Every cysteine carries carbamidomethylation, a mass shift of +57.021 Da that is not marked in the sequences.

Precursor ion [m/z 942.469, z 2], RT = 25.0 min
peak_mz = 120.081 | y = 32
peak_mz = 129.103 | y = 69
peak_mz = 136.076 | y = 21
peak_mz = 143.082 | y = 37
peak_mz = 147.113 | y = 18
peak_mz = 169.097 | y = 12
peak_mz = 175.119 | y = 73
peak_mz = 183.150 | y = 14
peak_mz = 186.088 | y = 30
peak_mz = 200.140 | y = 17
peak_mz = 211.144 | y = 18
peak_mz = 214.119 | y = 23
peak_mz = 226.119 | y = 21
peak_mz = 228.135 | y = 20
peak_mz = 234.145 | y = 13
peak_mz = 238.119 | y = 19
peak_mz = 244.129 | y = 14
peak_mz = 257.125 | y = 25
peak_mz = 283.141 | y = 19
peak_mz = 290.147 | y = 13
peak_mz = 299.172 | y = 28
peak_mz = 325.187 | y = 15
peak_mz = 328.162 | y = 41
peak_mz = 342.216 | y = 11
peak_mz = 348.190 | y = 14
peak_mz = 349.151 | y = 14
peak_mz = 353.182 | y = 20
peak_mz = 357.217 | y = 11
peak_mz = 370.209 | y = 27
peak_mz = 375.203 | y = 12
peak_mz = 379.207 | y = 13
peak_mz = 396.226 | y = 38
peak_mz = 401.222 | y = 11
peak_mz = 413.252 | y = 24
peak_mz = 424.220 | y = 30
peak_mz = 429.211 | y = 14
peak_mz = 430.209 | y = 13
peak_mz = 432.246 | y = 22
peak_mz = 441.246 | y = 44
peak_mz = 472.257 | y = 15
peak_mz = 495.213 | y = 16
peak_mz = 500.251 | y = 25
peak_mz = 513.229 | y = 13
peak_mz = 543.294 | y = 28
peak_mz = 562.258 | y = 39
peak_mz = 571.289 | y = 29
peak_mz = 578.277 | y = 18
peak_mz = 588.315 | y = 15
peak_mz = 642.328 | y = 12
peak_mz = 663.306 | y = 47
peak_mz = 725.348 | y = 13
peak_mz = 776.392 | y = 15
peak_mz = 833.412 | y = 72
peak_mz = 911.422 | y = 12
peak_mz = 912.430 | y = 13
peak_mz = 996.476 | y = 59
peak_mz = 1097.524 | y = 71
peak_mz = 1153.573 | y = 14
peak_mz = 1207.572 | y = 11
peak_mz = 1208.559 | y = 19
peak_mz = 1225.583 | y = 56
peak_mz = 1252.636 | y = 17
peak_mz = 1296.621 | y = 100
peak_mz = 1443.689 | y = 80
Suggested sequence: AAANLFAQTYGLTGSQDR
Estimated confidence: 0.99
PTMs: none | Molecular formula: C81H126N24O28 | Calculated mass: 1882.9173 Da | Intensity explained: 65% | Backbone bonds with an ion: 14 of 17 | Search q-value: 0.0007 | From protein: Ubiquitin-like modifier-activating enzyme 1 (UBA1, P22314) | Position in protein: 767-784 | Organism: Homo sapiens | Cleavage: one end was not made by the enzyme
Peaks accounted for:
y(12): 1296.621
y(13): 1443.689
y(1): 175.119
y(8): 833.412
y(10): 1097.524
y(9): 996.476
y(11): 1225.583
y(6): 663.306
b(5): 441.246
b(4): 328.162
y(5): 562.258
b(2): 143.082
imm F: 120.081
int AN: 186.088
b(5)-NH3: 424.220
b(6)-NH3: 571.289
int ANL: 299.172
int AANL: 370.209
int AAN: 257.125
a(5): 413.252
b(3): 214.119
imm Y: 136.076
int NL: 228.135
y(11)-NH3: 1208.559
int NL-CO: 200.140
y(7): 776.392
b(6): 588.315
y(2): 290.147
int NLF: 375.203
b(7)-NH3: 642.328
y(11)-H2O: 1207.572

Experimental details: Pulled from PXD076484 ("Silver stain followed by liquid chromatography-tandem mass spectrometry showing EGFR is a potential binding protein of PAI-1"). The analysed material came from Homo sapiens. Recorded for this sample: strain: Panc-1; material: pancreatic ductal adenocarcinoma cells; treatment: pull-down with bait Flag-PAI-1; extract: anti-Flag immunoprecipitate. The digest was prepared with trypsin. Fragmentation: HCD; instrument: Q Exactive Plus.